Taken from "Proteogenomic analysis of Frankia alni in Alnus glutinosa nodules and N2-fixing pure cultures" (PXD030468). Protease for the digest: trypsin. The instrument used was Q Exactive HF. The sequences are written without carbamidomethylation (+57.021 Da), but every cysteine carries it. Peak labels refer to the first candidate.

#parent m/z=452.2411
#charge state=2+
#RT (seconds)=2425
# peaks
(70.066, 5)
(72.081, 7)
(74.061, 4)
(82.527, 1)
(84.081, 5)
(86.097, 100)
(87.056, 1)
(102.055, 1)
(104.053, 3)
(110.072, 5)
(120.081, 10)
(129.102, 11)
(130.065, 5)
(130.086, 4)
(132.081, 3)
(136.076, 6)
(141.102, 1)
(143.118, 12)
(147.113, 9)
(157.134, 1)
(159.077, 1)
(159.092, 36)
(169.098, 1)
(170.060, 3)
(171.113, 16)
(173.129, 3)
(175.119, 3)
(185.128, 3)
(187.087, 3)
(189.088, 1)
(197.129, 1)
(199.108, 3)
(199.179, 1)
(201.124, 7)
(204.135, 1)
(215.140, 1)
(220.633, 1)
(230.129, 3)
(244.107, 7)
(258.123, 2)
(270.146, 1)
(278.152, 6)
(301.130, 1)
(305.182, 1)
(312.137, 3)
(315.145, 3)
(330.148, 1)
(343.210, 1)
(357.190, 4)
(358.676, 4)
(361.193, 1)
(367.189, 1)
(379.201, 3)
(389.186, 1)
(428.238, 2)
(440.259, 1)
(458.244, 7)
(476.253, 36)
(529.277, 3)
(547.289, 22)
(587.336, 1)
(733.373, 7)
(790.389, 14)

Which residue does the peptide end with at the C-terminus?
It is lysine (K).

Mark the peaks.
147.113 [y_1 +K], 278.152 [y_2 +M], 379.201 [y_3 +T], 476.253 [y_4 +P], 547.289 [y_5 +A], 733.373 [y_6 +W], 367.189 [y_6^2], 790.389 [y_7 +G], 171.113 [b_2 +LG], 357.190 [b_3 +W], 129.102 [y_1-H2O], 130.086 [y_1-NH3], 361.193 [y_3-H2O], 458.244 [y_4-H2O], 529.277 [y_5-H2O], 358.676 [y_6-NH3^2], 143.118 [a_2], 141.102 [AP-CO internal], 169.098 [AP internal], 199.108 [PT internal], 230.129 [WA-CO internal], 244.107 [GW internal], 258.123 [WA internal], 270.146 [APT internal], 312.137 [PTM-H2O internal], 315.145 [GWA internal], 330.148 [PTM internal], 70.066 [imm(P)], 74.061 [imm(T)], 84.081 [imm(K-NH3)], 86.097 [imm(L/I)], 104.053 [imm(M)], 159.092 [imm(W)]

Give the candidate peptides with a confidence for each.
1. LGWAPTMK: 0.99